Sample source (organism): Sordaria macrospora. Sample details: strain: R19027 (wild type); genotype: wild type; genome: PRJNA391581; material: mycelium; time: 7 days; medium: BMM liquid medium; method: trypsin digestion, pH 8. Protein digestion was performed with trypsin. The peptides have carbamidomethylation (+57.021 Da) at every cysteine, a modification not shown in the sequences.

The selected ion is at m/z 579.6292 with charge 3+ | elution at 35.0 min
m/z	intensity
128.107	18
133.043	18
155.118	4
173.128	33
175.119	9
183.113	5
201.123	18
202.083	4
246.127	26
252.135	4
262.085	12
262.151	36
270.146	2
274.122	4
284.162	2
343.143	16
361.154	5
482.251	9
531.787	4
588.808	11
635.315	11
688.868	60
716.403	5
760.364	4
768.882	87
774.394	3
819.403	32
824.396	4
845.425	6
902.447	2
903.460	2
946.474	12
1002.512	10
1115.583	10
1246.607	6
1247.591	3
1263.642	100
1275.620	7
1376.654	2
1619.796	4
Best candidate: VTCISNVTARPFESR
Probability: 0.99
Next best: nothing close
Mods: only the fixed ones
Chemical formula: C73H121N23O24S
Calculated monoisotopic mass: 1735.8676 Da
Precursor mass error: -1.0 ppm
Bond coverage: 11 of 14
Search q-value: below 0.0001
Protein match: [acyl-carrier-protein] S-malonyltransferase (SMACR_06184, A0A8S8ZVA3)
Protein positions: 326-340
Protein's organism: Sordaria macrospora
Measured neutral mass: 1735.866 Da
Residues whose order the peaks leave open: T8-A9, P11-E13
What each peak is:
y1 175.119
y2 262.151
y5 635.315
y8++ 482.251
y9++ 531.787
y10++ 588.808
y11 1263.642
y12++ 688.868
y13++ 768.882
y14++ 819.403
b2 201.123
b3 361.154
b9 946.474
y7-NH3 845.425
y11-NH3 1246.607
y13-NH3++ 760.364
y14-H2O 1619.796
b2-H2O 183.113
b3-H2O 343.143
a2 173.128
int SN 202.083
int CI-CO 246.127
int TC 262.085
int CI 274.122
imm(C(cam)) 133.043